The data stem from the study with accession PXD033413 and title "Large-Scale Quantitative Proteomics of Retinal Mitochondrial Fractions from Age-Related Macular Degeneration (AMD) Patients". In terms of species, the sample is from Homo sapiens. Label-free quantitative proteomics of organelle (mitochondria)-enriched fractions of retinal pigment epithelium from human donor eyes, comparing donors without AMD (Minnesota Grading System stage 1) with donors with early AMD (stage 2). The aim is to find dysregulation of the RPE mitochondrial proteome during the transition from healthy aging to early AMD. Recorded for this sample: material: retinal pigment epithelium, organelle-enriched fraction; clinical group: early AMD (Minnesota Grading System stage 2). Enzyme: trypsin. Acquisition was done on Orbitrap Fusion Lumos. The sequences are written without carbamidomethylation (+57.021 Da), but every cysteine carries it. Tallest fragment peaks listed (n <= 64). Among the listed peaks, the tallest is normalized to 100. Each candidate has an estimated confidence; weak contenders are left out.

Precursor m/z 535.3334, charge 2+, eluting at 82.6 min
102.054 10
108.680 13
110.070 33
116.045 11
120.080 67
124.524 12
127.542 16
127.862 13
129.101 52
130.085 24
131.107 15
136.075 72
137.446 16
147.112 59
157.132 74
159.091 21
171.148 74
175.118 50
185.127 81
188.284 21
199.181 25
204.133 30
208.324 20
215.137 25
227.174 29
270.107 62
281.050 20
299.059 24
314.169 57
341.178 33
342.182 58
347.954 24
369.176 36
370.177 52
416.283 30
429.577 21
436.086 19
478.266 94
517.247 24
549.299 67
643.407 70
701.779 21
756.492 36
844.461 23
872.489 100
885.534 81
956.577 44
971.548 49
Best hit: LAEIVQLVGK, probability 99%
Mass error: -1.9 ppm
Bond coverage: 7 of 9
From protein: V-type proton ATPase catalytic subunit A (ATP6V1A, P38606)
Protein positions: 489-498
Measured neutral mass: 1068.652 Da
Specificity: one end was not made by the enzyme
Order not shown by the fragments: V5-Q6, L7-V8
Annotation: 102.054 is imm. E | 129.101 is y1-H2O | 130.085 is y1-NH3 | 147.112 is y1 | 157.132 is a2 | 185.127 is b2 | 204.133 is y2 | 314.169 is b3 | 416.283 is y4 | 643.407 is y6 | 756.492 is y7 | 885.534 is y8 | 956.577 is y9